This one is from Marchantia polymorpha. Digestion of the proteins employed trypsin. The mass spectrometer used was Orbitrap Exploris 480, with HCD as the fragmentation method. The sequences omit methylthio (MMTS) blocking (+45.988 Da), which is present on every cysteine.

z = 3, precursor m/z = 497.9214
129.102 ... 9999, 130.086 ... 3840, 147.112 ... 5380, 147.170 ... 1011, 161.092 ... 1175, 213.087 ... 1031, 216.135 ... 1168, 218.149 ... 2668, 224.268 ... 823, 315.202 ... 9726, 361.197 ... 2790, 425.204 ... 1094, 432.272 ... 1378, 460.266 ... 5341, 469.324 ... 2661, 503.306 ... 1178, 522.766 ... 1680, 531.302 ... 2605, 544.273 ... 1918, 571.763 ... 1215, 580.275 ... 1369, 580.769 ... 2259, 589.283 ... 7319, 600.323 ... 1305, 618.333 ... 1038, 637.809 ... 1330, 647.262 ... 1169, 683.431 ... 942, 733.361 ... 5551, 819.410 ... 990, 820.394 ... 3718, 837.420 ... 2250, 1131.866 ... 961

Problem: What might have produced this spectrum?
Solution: RGFVASDSKNDPAK 99%

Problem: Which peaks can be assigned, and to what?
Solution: 129.102 y1-H2O; 130.086 y1-NH3; 147.112 y1; 213.087 internal DP; 216.135 internal SK; 218.149 y2; 315.202 y3; 361.197 b3; 432.272 a4; 460.266 b4; 503.306 a5; 522.766 b10-H2O++; 531.302 b5; 544.273 y5; 580.275 b11-H2O++; 580.769 b11-NH3++; 589.283 b11++; 600.323 b6-H2O; 618.333 b6; 637.809 b12++; 733.361 b7; 820.394 b8

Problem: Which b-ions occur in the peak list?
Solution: b3, b4, b5, b6, b7, b8, b11 and b12.

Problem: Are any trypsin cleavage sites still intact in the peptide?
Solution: Missed sites: 2, after R1 and K9.